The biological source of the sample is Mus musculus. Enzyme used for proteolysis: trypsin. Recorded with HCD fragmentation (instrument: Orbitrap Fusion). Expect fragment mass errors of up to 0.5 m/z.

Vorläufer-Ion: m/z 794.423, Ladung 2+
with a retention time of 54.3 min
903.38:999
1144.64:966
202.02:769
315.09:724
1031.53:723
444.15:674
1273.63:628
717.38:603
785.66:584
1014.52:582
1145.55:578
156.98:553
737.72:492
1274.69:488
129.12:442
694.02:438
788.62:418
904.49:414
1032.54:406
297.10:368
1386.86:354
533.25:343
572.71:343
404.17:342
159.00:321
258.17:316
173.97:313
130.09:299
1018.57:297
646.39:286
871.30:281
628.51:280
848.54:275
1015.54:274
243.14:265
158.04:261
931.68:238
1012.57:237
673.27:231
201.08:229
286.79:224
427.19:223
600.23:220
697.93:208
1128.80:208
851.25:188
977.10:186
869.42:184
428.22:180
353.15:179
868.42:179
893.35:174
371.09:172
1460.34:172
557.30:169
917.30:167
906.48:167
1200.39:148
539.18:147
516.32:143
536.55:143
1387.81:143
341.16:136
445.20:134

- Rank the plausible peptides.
  * NSLELQWALEKEK (99%)

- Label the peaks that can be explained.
  129.12  y1-H2O
159.00  imm. W
173.97  a2
202.02  b2
297.10  b3-H2O
315.09  b3
404.17  y3
427.19  b4-NH3
444.15  b4
445.20  b4 isotope
516.32  y8 2+ or y4-NH3
533.25  y4
539.18  b5-H2O
557.30  b5
572.71  y9 2+
646.39  y5
694.02  y11 2+
717.38  y6
785.66  precursor-H2O 2+
871.30  b7
903.38  y7
904.49  y7 isotope
1031.53  y8
1032.54  y8 isotope
1144.64  y9
1145.55  y9 isotope
1273.63  y10
1274.69  y10 isotope
1386.86  y11
1387.81  y11 isotope

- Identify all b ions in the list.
  b2, b3, b4, b5 and b7.

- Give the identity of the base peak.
  What appears at m/z 903.38 is y7, namely the last 7 residues (WALEKEK), charge 1+.

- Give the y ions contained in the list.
  y3, y4, y5, y6, y7, y8, y9, y10 and y11.